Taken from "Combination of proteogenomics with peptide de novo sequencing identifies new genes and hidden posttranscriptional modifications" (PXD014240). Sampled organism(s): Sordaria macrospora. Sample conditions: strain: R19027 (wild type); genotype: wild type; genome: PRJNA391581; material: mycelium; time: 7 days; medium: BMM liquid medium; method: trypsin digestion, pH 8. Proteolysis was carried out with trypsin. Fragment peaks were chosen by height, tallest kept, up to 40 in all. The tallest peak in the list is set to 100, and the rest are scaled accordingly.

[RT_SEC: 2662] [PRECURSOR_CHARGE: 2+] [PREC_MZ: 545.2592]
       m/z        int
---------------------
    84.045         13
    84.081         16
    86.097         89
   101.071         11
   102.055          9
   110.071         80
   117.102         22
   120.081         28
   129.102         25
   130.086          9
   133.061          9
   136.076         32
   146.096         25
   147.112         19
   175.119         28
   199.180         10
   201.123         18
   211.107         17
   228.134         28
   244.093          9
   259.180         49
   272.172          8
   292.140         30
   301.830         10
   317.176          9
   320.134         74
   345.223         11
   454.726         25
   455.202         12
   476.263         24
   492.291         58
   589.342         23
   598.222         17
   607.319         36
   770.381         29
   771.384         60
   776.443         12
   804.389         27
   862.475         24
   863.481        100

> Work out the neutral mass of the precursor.
1088.504 Da, which is the difference m/z − 1.00728 multiplied by 2.

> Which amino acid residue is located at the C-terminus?
It is arginine (R).

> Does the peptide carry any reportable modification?
Yes, the peptide has cyclisation to pyroglutamate on the N-terminus.

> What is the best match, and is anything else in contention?
[Gln->pyro-Glu]-QAHYDFGLR
How sure: secure

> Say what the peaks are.
86.097: imm. L/I; 110.071: imm. H; 320.134: b3; 492.291: y4; 607.319: y5; 136.076: imm. Y; 292.140: a3; 770.381: y6; 175.119: y1; 120.081: imm. F; 598.222: b5; 84.045: a1; 345.223: y3; 101.071: imm. Q

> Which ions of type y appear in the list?
y1, y3, y4, y5 and y6.

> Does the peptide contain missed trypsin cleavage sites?
Missed sites: 0.

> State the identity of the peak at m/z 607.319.
The signal at m/z 607.319 is annotated y5: the last 5 residues (DFGLR), charge 1+.

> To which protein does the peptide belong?
Dynein heavy chain, cytoplasmic (SMACR_00761, A0A8S9A2I0), residues 2114 to 2122.